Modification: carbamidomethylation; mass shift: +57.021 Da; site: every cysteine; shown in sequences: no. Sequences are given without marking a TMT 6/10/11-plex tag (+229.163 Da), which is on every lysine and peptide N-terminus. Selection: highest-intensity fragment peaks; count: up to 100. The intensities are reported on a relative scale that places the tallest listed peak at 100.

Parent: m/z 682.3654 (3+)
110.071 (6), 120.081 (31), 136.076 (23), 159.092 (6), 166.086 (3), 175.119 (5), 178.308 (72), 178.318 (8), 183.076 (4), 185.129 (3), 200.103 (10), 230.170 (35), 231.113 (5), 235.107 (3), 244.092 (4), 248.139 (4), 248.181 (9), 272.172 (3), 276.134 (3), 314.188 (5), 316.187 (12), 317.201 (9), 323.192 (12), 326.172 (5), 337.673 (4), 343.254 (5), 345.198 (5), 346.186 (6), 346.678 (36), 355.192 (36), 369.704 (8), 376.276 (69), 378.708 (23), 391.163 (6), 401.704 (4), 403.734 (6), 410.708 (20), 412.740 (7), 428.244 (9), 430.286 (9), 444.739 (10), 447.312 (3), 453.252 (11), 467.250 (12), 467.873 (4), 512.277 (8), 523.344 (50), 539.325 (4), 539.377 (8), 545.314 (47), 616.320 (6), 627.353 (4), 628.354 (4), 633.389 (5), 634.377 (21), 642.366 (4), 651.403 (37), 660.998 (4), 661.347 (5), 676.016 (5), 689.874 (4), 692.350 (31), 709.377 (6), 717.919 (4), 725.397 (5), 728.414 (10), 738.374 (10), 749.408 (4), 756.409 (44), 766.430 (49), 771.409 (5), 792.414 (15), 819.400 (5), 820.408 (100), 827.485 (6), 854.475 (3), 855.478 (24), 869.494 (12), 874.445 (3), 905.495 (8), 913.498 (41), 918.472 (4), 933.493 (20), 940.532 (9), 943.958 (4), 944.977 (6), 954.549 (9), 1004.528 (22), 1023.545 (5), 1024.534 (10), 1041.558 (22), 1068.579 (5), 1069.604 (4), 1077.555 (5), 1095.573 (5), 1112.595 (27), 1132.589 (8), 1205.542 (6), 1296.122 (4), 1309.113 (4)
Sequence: SLDM(+15.99)QIAQFDQFK (confidence 0.99)
Formula: C86[13C]8H147N19[15N]2O27S; Precursor error: +1.9 ppm; Intensity explained: 58%; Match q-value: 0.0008; Measured neutral mass: 2044.074 Da; Residues whose order the peaks leave open: none
Annotation:
120.081,immonium F
185.129,IA internal
200.103,AQ internal
230.170,tag ion
244.092,DQ internal
248.139,QF-CO internal
276.134,QF internal
317.201,b1
376.276,y1
391.163,QFD internal
430.286,b2
512.277,y6-H2O 2+
523.344,y2
545.314,b3
628.354,b4-CH4SO
633.389,y3-H2O
634.377,y3-NH3
651.403,y3
692.350,b4
749.408,y4-NH3
756.409,b5-CH4SO
766.430,y4
792.414,a5
820.408,b5
869.494,b6-CH4SO
905.495,a6
913.498,y5
933.493,b6
940.532,b7-CH4SO
1004.528,b7
1023.545,y6-H2O
1024.534,y6-NH3
1041.558,y6
1095.573,y7-NH3
1112.595,y7
1132.589,b8

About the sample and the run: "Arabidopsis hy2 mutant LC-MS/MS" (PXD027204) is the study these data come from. Species of origin: Arabidopsis thaliana. Conditions of this sample: strain: Col-4; material: seedlings; genotype: wild type; medium: half-strength Murashige and Skoog, 1% sucrose, agar; fraction: 5. The proteins underwent trypsin digestion. Precursors were fragmented using HCD; instrument: Orbitrap Fusion Lumos.